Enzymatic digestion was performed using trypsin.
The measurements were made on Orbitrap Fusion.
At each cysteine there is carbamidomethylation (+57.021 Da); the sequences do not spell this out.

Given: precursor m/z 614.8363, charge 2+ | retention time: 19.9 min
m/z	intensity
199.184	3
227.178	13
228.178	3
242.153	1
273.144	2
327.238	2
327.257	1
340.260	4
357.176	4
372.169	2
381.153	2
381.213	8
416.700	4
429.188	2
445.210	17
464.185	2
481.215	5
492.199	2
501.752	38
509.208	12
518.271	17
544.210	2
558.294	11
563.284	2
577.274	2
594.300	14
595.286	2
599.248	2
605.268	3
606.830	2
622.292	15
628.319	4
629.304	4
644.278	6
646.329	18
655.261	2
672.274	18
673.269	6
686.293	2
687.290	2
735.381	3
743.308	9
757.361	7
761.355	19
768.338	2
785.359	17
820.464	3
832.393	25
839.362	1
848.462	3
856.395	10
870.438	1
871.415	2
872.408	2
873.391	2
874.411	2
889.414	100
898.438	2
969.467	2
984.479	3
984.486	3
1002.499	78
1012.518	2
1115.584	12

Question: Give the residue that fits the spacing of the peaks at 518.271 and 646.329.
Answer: They sit 128.058 apart, and that matches glutamine (Q) (residue mass 128.059).

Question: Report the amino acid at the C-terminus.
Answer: That is lysine (K).

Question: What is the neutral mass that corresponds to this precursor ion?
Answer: Mass (neutral) 1227.658 Da, computed as (m/z − 1.00728) × 2.

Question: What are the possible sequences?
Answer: VLLAADQHYAK (85%); alternatively LVLAADQHYAK (10%)
The peaks leave doubt about the order of one residue pair.

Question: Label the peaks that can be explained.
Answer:
y3	381.213
y7(2+)	416.700
y4	518.271
y5-NH3	629.304
y5	646.329
y6	761.355
a8	820.464
y7	832.393
b8	848.462

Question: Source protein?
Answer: Multifunctional fusion protein (secD, A0ABY0LKE6, Flavobacterium anhuiense), residues 331 to 341.

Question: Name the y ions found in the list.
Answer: y3, y4, y5, y6 and y7.